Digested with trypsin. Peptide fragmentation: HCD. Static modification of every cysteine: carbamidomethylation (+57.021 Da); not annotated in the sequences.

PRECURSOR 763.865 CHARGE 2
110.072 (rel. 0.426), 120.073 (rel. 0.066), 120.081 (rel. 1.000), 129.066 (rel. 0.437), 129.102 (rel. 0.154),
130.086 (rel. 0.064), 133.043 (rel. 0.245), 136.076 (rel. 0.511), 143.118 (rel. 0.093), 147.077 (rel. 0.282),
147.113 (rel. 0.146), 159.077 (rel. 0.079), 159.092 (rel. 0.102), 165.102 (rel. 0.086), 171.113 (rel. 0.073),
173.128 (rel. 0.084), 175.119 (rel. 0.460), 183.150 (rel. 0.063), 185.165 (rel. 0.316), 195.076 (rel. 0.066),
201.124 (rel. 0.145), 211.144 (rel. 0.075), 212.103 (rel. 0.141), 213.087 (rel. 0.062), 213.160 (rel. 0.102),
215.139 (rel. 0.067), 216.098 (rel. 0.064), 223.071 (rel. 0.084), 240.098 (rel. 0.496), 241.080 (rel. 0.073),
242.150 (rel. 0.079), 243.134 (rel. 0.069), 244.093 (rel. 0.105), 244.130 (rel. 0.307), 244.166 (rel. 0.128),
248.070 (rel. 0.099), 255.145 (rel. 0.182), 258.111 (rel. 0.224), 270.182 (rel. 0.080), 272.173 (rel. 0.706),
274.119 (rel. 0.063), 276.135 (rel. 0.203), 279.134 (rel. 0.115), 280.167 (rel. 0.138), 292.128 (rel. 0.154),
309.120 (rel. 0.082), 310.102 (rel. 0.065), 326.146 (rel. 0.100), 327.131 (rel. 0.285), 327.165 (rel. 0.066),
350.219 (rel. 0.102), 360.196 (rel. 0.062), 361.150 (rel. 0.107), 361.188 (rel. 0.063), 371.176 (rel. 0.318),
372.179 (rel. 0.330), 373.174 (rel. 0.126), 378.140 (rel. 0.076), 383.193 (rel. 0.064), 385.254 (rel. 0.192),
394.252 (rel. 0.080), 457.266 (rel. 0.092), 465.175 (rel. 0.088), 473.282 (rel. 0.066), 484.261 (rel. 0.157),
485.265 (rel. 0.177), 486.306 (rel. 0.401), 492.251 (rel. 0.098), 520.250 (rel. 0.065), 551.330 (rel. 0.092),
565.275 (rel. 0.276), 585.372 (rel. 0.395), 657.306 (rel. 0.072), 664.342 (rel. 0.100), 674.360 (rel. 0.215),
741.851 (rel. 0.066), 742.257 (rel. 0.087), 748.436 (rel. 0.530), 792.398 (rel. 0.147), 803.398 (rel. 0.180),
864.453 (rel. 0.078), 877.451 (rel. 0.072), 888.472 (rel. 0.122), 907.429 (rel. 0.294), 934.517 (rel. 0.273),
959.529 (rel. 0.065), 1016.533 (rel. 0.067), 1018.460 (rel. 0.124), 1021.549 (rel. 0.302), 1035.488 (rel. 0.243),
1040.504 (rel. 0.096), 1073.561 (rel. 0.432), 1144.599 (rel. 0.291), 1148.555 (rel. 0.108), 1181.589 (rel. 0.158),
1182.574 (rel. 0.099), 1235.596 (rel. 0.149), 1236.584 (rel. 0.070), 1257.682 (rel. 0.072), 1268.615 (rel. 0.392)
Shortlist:
1. SGFSLQDQVGFADR (prob. 99%)
Matched intensity: 19%
Bond coverage: 9 of 13
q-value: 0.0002
Neutral mass: 1525.715 Da
Order not fixed by the main ion series: S1-F3, G10-F11, A12-D13
Fragment assignments:
- imm(F), 120.081
- y1, 175.119
- b3-H2O, 274.119
- b3, 292.128
- b4-H2O, 361.150
- y3, 361.188
- b5, 492.251
- y5, 565.275
- y6, 664.342
- y7, 792.398
- y8, 907.429
- y9-NH3, 1018.460
- y9, 1035.488
- y10, 1148.555
- y11, 1235.596
Probable co-eluting peptide: EQSCSWYVTIPR (2+, m/z 763.36): b2 258.111, y2 272.173, y3 385.254, y4 486.306, y5 585.372, y6 748.436, y7 934.517, y8 1021.549, y10 1268.615